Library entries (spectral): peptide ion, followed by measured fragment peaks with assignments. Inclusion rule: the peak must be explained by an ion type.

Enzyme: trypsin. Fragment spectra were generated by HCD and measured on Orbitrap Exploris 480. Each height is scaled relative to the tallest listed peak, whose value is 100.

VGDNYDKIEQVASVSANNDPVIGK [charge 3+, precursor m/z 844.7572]
(101.071, 12) [imm Q]
(129.102, 28) [a2]
(147.112, 11) [y1]
(157.097, 7) [b2]
(159.112, 11) [y3^2]
(186.123, 10) [y2-18]
(187.107, 12) [y2-17]
(197.128, 7) [internal PV]
(204.134, 96) [y2]
(258.108, 8) [internal EQ]
(317.218, 29) [y3]
(386.164, 7) [b4]
(513.338, 61) [y5]
(549.227, 7) [b5]
(573.260, 10) [b10-17^2]
(581.771, 38) [b10^2]
(622.796, 7) [b11-17^2]
(628.367, 12) [y6]
(631.305, 23) [b11^2]
(664.255, 11) [b6]
(666.824, 13) [b12^2]
(701.335, 30) [b13-18^2]
(710.339, 12) [b13^2]
(742.412, 14) [y7]
(792.350, 8) [b7]
(794.378, 9) [b15-18^2]
(839.422, 6) [y8-17]
(856.451, 38) [y8]
(905.442, 16) [b8]
(927.487, 39) [y9]
(997.497, 12) [y10-17]
(1014.519, 100) [y10]
(1034.481, 25) [b9]
(1113.587, 18) [y11]
(1162.537, 33) [b10]
(1200.620, 34) [y12]
(1261.605, 22) [b11]
(1271.658, 20) [y13]
(1332.640, 12) [b12]
(1401.662, 8) [b13-18]
Estimated probability: 99%

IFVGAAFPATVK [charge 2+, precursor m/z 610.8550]
(120.080, 57) [imm F]
(129.102, 11) [y1-18]
(130.086, 6) [y1-17]
(147.112, 14) [y1]
(157.097, 7) [internal VG]
(200.102, 77) [internal GAA]
(219.149, 13) [internal FV-28]
(228.134, 6) [internal VGA]
(233.164, 92) [a2]
(246.181, 8) [y2]
(247.143, 5) [internal FV]
(261.159, 85) [b2]
(270.144, 4) [internal PAT]
(299.170, 11) [internal VGAA]
(304.165, 4) [internal FVG]
(347.169, 3) [internal GAAF]
(347.225, 5) [y3]
(360.230, 4) [b3]
(369.215, 3) [internal PATV]
(375.199, 4) [internal FVGA]
(515.318, 46) [y5]
(662.386, 21) [y6]
(733.423, 25) [y7]
(804.459, 17) [y8]
(861.481, 100) [y9]
(960.549, 73) [y10]
(1107.616, 10) [y11]
Estimated probability: 99%

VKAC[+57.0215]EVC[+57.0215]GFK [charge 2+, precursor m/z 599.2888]
(101.107, 1) [imm K]
(120.081, 4) [imm F]
(129.102, 100) [y1-18]
(130.086, 6) [y1-17]
(147.113, 12) [y1]
(211.143, 2) [b2-17]
(228.170, 11) [b2]
(294.180, 1) [y2]
(299.208, 3) [b3]
(351.203, 4) [y3]
(361.116, 2) [internal AC[+57.0215]E]
(460.182, 1) [internal AC[+57.0215]EV]
(511.232, 7) [y4]
(541.243, 3) [y9-17^2]
(549.756, 34) [y9^2]
(590.288, 3) [p-18^2]
(610.300, 5) [y5]
(739.343, 6) [y6]
(899.374, 17) [y7]
(904.401, 2) [b8]
(952.397, 2) [y8-18]
(970.411, 71) [y8]
(1051.473, 2) [b9]
(1098.504, 3) [y9]
Estimated probability: 99%